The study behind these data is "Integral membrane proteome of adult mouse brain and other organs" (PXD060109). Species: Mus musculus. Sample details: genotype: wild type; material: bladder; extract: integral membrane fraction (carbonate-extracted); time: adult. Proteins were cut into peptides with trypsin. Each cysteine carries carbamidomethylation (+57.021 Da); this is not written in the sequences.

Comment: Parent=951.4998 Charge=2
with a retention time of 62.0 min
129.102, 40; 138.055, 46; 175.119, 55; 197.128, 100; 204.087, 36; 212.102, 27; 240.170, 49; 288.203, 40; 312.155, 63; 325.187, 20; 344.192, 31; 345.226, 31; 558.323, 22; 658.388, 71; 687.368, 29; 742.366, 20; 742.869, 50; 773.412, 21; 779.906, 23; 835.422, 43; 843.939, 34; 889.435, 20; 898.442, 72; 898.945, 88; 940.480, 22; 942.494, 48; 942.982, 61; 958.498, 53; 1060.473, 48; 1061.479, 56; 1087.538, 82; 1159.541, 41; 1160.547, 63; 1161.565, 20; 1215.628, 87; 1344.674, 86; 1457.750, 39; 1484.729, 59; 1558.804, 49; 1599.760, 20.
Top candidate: SKQTLEKENADLAGELR - very high
Chemical formula: C79H136N24O30
Calculated mass: 1900.9854 Da
Error: -0.2 ppm
Share of listed intensity explained: 48%
Bonds covered: 11 of 16
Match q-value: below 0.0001
Protein's organism: Mus musculus
Precursor neutral mass: 1900.985 Da
Residues whose order the peaks leave open: S1-K2, N9-A10, L12-E15
Assigned peaks: y1 at 175.119 | y2 at 288.203 | b3 at 344.192 | b5 at 558.323 | y6 at 658.388 | b6 at 687.368 | y7 at 773.412 | y14 2+ at 779.906 | y15-NH3 2+ at 835.422 | y15 2+ at 843.939 | y9-H2O at 940.480 | p-H2O 2+ at 942.494 | p-NH3 2+ at 942.982 | y9 at 958.498 | y10 at 1087.538 | y11 at 1215.628 | y12 at 1344.674 | y13 at 1457.750 | y14 at 1558.804